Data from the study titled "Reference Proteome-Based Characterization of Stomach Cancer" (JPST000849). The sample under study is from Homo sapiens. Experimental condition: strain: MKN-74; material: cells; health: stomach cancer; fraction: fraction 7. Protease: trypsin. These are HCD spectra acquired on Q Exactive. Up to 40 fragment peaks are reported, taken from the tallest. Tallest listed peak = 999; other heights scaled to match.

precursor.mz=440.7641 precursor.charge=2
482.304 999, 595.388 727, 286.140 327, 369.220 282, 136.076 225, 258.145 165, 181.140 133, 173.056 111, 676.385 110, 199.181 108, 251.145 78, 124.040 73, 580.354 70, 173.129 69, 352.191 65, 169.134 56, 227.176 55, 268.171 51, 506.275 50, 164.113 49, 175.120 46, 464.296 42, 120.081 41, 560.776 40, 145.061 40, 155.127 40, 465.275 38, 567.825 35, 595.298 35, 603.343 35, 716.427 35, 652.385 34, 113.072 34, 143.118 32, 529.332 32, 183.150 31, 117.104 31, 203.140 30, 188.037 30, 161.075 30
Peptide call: DGLILTSR(+6) - high, 99%
Mods: a heavy SILAC label on R8; Calculated monoisotopic mass: 879.5121 Da; Precursor error: +1.7 ppm; Matched intensity: 72%; Bonds covered: 6 of 7; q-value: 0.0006; Source protein: Parkinson disease protein 7 (PARK7, Q99497); Location: 149-156; Species: Homo sapiens; Neutral mass: 879.514 Da; Order not fixed by the main ion series: D1-G2
Fragment assignments: a2 145.061 | y1-NH3 164.113 | b2 173.056 | y1 181.140 | int. LI-CO 199.181 | int. LI 227.176 | y2-NH3 251.145 | a3 258.145 | y2 268.171 | b3 286.140 | y3-NH3 352.191 | y3 369.220 | y4-H2O 464.296 | y4-NH3 465.275 | y4 482.304 | y5 595.388